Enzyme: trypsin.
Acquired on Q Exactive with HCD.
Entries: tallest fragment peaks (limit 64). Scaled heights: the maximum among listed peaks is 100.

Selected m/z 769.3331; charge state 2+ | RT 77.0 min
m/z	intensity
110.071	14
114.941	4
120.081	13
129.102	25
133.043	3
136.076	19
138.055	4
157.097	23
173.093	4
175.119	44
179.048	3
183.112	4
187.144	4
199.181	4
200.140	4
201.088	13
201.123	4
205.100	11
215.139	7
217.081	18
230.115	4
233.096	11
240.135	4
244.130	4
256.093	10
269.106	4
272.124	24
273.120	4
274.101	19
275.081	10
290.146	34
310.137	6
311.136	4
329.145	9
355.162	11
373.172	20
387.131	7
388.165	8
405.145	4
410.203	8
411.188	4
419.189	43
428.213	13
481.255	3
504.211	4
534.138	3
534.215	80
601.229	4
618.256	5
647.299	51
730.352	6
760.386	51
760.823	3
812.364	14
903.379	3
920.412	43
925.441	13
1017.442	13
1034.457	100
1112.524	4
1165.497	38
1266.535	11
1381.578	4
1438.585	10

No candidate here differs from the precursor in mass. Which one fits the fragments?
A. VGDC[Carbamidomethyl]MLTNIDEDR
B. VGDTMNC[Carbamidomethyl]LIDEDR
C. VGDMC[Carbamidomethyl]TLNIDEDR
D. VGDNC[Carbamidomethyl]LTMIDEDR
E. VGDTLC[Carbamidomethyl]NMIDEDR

VGDTMNC[Carbamidomethyl]LIDEDR, labeled B.

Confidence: almost certain
Annotation:
- a2, 129.102
- imm C(cam), 133.043
- b2, 157.097
- y1, 175.119
- internal-TM-CO, 205.100
- internal-DT, 217.081
- internal-TM, 233.096
- a3, 244.130
- internal-GDT-H2O, 256.093
- b3, 272.124
- y2-NH3, 273.120
- internal-GDT, 274.101
- internal-NC[Carbamidomethyl], 275.081
- y2, 290.146
- b4-H2O, 355.162
- b4, 373.172
- internal-NC[Carbamidomethyl]L, 388.165
- internal-GDTM, 405.145
- y3, 419.189
- b5, 504.211
- y4, 534.215
- b6-NH3, 601.229
- b6, 618.256
- y5, 647.299
- y6, 760.386
- precursor-NH3++, 760.823
- y7-NH3, 903.379
- y7, 920.412
- y8, 1034.457
- y9, 1165.497
- y10, 1266.535
- y11, 1381.578
- y12, 1438.585